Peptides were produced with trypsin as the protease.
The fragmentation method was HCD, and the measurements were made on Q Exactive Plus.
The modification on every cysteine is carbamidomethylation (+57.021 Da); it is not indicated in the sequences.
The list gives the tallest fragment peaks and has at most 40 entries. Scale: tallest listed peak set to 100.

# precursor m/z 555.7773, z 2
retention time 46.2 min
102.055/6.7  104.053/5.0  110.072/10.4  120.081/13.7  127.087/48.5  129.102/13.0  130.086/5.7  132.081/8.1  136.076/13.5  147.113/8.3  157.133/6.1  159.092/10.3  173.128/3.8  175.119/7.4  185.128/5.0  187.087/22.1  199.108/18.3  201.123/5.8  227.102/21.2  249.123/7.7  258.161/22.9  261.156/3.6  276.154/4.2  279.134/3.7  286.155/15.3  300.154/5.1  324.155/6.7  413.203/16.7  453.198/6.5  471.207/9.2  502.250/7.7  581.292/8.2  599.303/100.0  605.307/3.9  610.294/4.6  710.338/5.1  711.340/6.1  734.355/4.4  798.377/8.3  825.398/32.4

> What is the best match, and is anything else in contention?
VWPEPPEEK (0.99)

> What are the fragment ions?
* 147.113 = y1
* 276.154 = y2
* 502.250 = y4
* 599.303 = y5
* 300.154 = y5++
* 825.398 = y7
* 413.203 = y7++
* 286.155 = b2
* 129.102 = y1-H2O
* 130.086 = y1-NH3
* 581.292 = y5-H2O
* 710.338 = y6-H2O
* 258.161 = a2
* 199.108 = internal PE-CO
* 227.102 = internal PE
* 324.155 = internal PEP
* 453.198 = internal EPPE
* 102.055 = immonium E
* 159.092 = immonium W

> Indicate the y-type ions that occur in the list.
y1, y2, y4, y5 and y7.

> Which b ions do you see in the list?
b2.

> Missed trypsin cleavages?
Zero missed sites.

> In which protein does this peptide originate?
Adipocyte enhancer-binding protein 1 (AEBP1, Q8IUX7), residues 269 to 277.